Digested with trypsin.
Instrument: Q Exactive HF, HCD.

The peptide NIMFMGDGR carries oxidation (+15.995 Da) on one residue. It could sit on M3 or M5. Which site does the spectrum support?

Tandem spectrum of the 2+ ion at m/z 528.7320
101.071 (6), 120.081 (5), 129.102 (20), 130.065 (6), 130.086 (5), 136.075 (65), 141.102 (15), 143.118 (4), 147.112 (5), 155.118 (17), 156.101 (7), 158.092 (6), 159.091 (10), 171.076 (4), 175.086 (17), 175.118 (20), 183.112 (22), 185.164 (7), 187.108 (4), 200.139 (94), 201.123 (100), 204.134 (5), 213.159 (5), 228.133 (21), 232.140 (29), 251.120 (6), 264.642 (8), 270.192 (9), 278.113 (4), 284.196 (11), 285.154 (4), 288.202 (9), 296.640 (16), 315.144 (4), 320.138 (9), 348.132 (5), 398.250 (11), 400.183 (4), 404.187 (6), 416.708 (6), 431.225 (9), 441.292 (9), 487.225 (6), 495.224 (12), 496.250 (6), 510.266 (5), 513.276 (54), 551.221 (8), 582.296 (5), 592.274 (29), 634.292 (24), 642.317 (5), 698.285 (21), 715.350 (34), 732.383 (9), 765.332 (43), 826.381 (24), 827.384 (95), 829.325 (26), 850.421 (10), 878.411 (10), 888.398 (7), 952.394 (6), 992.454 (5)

The site is M5: NIMFM(+15.99)GDGR. ion(s): y5 at 551.221 and y6 at 698.285 | fits: M5 | does not fit: M3.

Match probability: 99%
Ions assigned: y1 175.118; y2 232.140; y4 404.187; y5 551.221; y6 698.285; y7 829.325; b2 228.133; y1-NH3 158.092; y5-CH4SO 487.225; y6-CH4SO 634.292; y7-CH4SO 765.332; y8-CH4SO 878.411; a2 200.139; Imm-F 120.081